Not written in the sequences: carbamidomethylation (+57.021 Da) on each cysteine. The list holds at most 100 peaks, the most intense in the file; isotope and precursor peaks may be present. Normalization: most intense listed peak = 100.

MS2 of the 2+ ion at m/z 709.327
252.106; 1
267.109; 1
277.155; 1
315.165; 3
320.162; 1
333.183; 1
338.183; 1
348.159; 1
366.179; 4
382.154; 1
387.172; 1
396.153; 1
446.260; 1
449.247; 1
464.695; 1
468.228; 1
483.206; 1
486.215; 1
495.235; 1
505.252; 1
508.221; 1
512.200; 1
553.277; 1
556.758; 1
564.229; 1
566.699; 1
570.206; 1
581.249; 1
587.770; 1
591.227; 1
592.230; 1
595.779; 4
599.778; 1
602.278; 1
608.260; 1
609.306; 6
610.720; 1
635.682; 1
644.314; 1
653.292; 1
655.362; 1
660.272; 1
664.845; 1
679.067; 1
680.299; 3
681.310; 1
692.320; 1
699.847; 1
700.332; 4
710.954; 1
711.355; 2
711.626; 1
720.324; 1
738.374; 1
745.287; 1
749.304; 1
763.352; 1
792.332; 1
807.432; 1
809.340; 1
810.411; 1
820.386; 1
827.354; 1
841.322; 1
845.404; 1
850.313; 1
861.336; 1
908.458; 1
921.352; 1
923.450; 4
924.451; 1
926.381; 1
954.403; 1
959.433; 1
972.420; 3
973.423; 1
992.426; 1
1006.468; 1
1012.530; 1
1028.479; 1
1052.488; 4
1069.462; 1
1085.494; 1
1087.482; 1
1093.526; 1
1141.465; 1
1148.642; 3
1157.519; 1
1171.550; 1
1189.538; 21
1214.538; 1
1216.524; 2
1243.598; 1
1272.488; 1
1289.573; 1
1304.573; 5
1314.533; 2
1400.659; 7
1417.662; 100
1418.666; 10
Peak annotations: y3 +EGK = 333.183; y4 +I = 446.260; y6 +EY = 738.374; y8 +NA = 923.450; y9 +E = 1052.488; y10 +H = 1189.538; y11 +D = 1304.573; b3 +LDH = 366.179; b6 +ENA = 680.299; b7 +E = 809.340; b8 +Y = 972.420; b9 +I = 1085.494; b10 +E = 1214.538; y3-H2O = 315.165; y10-H2O = 1171.550; b7-NH3 = 792.332; b8-H2O = 954.403; a3 = 338.183; precursor-H2O++ = 700.332; precursor = 1417.662; y8 13C = 924.451; b8 13C = 973.423; precursor 13C = 1418.666
Possible sequences:
1. LDHENAEYIEGK (90%)
Chemical formula: C61H92N16O23; Calculated monoisotopic mass: 1416.6521 Da; Explained intensity: 70%; Bonds covered: 9 of 11; Neutral mass: 1416.639 Da

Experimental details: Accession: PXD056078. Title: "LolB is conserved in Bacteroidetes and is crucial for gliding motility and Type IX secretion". Derived from Flavobacterium johnsoniae. The digestion used trypsin. Spectra were acquired on timsTOF Pro.